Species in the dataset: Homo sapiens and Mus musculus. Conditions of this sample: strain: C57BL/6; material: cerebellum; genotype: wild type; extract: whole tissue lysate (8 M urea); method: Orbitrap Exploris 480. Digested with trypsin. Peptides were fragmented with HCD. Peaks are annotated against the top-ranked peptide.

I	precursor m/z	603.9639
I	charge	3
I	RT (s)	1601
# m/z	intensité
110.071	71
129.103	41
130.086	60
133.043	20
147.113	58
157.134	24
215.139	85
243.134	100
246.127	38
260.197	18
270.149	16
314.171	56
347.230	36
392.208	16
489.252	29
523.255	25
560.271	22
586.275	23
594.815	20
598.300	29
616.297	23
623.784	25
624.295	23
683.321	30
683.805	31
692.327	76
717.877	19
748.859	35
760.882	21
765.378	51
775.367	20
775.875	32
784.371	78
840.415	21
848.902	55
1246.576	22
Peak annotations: 110.071 (imm. H), 129.103 (y1-H2O), 130.086 (y1-NH3), 147.113 (y1), 215.139 (a2), 243.134 (b2), 260.197 (y2), 314.171 (b3), 347.230 (y3), 523.255 (b9^2), 598.300 (prec-NH3^3), 616.297 (b11^2), 623.784 (y11^2), 683.321 (y12-H2O^2), 683.805 (y12-NH3^2), 692.327 (y12^2), 748.859 (y13^2), 765.378 (y7), 775.367 (y14-H2O^2), 775.875 (y14-NH3^2), 784.371 (y14^2), 848.902 (y15^2), 1246.576 (y11)
Match: LEAIHTDHQGEMTSLK
Assignment confidence: 99%
Calculated mass: 1808.8727 Da
Precursor error: -1.6 ppm
Protein match: CAP-Gly domain-containing linker protein 1 (Clip1, Q922J3)
Protein positions: 512-527
Species: Mus musculus
Order not fixed by the main ion series: T6-Q9, G10-E11, M12-T13